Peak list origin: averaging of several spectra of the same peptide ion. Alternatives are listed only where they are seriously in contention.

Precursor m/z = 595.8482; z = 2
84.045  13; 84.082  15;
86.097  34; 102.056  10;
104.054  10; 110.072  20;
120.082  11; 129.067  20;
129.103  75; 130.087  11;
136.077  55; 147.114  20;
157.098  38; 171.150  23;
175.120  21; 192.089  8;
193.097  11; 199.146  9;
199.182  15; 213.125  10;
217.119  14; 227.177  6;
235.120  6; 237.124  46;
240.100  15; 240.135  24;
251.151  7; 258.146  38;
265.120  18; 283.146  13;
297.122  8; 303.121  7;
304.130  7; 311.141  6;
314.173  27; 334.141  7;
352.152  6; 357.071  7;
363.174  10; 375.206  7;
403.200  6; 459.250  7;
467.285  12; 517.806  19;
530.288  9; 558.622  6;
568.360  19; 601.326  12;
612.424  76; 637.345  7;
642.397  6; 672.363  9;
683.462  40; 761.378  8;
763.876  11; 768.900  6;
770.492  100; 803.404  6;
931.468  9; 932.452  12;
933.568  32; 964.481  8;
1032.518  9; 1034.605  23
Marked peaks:
84.082  immonium K-17
86.097  immonium L/I
129.103  a2
130.087  y1-17
136.077  immonium Y
147.114  y1
157.098  b2
237.124  int. TY-28
240.135  b3-18
258.146  b3
265.120  int. TY
334.141  int. TYS-18
352.152  int. TYS
403.200  b4-18
467.285  y8^2+
517.806  y9^2+
612.424  y5
683.462  y6
770.492  y7
1034.605  y9
Peptide candidates:
  GVTYSAPLRVK - 99%
Modified residues: none | Calculated mass: 1189.6819 Da | Explained intensity: 57% | Cleavages seen: 6 of 10 | From protein: DNA-directed RNA polymerase subunit beta (rpoB, P0A8V2) | Protein positions: 89-99 | Species: Escherichia coli

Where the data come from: Sample species: Escherichia coli. Frag. method: HCD.